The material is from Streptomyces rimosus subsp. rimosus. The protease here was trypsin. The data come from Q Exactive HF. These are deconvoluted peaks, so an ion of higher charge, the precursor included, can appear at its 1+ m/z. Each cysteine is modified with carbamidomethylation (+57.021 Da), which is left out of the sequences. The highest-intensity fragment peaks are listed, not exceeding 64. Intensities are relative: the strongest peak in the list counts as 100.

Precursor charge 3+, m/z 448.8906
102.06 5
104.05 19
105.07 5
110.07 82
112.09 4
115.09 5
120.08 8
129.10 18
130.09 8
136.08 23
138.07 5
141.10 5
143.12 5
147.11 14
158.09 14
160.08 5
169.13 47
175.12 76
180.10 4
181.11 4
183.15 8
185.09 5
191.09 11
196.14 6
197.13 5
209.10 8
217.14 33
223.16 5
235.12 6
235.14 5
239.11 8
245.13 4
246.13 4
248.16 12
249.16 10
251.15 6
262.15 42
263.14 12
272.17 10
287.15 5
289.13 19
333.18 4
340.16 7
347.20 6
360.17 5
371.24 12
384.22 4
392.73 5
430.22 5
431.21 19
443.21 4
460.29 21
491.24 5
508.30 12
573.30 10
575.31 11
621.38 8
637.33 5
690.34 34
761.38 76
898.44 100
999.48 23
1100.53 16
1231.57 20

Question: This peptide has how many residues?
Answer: Residue count: 12.

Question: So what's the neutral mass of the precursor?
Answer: 1343.650 Da, from (m/z − 1.00728) × 3.

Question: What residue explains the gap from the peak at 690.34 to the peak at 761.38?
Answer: Gap 71.04: alanine (A), residue mass 71.04.

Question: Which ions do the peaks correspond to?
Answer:
- y1, 175.12
- y3, 347.20
- y4, 460.29
- y5, 575.31
- y6, 690.34
- y7, 761.38
- y8, 898.44
- y9, 999.48
- y10, 1100.53
- y11, 1231.57
- b2, 245.13
- y1-NH3, 158.09
- y9-H2O++, 491.24
- a2, 217.14
- prec-NH3+++, 443.21
- int(HA-CO), 181.11
- int(HA), 209.10
- int(TH), 239.11
- int(TTH), 340.16
- imm(M), 104.05
- imm(H), 110.07
- imm(R-NH3), 112.09

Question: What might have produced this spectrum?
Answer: IMTTHADDLTAR
ID confidence: 99%
Close rivals: none close

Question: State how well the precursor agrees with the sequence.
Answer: Computed m/z 448.8907, giving -0.3 ppm error.

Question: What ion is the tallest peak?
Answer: Peak m/z 898.44 -> y8: the last 8 residues (HADDLTAR), charge 1+.

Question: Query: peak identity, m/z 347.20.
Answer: The annotation at m/z 347.20 is y3, which stands for the last 3 residues (TAR), charge 1+.